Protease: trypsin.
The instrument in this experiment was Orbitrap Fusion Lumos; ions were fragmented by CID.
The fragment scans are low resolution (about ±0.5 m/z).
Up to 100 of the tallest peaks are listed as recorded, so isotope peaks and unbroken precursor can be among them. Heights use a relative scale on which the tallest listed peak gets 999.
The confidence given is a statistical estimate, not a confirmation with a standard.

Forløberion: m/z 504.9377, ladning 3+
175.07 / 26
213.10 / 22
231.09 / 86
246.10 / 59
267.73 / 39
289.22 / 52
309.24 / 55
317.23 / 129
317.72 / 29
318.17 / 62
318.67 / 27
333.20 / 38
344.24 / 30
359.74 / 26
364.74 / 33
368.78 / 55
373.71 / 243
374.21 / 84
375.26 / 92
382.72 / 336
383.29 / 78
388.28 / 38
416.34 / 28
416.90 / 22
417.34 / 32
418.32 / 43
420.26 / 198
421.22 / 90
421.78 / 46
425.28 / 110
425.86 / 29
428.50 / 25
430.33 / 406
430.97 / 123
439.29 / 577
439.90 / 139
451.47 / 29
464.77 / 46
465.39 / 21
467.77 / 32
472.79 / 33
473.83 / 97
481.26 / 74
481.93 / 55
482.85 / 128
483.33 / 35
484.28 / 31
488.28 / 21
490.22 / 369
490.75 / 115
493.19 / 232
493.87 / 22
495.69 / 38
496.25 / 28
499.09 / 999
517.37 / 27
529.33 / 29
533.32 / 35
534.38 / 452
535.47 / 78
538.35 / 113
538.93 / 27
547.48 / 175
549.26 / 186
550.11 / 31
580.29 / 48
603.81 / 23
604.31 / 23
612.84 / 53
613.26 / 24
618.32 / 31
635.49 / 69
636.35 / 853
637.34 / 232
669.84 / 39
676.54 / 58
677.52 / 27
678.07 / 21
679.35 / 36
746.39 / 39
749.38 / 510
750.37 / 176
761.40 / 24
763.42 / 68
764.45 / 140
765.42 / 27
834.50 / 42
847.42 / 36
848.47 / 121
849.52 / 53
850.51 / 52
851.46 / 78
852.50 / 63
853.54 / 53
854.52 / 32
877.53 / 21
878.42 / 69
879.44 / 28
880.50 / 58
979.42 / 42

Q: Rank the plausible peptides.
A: TK[TMTpro]TEISEMNR - confident

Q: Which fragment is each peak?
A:
499.09  parent-H2O+++
636.35  y5
439.29  b5++
749.38  y6
534.38  b2
430.33  b5-H2O++
490.22  y8++
382.72  b4++
637.34  y5 M+1
420.26  y3
549.26  y4
750.37  y6 M+1
547.48  b7++
764.45  b4
439.90  y7++
482.85  b6++
538.35  b7-H2O++
473.83  b6-H2O++
375.26  y6++
535.47  b2 M+1
635.49  b3
878.42  y7
289.22  y2
979.42  y8
550.11  y4 M+1
879.44  y7 M+1
517.37  b2-NH3
765.42  b4 M+1
175.07  y1
877.53  b5

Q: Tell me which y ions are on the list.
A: y1, y2, y3, y4, y5, y6, y7 and y8.

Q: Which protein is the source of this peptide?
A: Keratin, type II cytoskeletal 8 (KRT8, P05787), residues 303 to 312.